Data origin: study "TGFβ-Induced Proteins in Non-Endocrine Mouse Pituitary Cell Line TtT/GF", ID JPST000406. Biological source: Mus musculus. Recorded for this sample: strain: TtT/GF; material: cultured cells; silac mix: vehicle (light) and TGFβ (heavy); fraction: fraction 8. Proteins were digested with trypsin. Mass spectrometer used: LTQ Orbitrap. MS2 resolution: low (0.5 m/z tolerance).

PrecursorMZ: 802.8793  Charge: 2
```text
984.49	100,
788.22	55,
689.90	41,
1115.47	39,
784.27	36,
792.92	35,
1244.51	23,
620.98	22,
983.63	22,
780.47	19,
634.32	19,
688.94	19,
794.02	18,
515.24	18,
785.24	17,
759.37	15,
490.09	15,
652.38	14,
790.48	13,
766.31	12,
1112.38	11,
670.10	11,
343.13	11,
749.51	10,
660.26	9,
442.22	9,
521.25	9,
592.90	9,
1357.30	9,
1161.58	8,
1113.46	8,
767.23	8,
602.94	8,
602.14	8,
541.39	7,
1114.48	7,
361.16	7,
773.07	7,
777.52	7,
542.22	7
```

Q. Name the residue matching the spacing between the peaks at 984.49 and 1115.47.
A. The interval measures 130.98 and matches methionine (M), residue mass 131.04.

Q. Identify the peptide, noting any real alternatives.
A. C(+57.02)SIEMPNISYAWK(+6.02) [99%]

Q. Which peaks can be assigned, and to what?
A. b3-H2O = 343.13, b3 = 361.16, b4 = 490.09, y5 = 660.26, y8 = 984.49, y9 = 1115.47, y10 = 1244.51

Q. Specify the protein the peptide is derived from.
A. Nucleolar RNA helicase 2 (Ddx21, Q9JIK5), residues 715 to 727.

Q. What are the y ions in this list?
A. y5, y8, y9 and y10.

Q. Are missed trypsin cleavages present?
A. None present.

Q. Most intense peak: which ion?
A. m/z 984.49 is y8: the last 8 residues (PNISYAWK), charge 1+.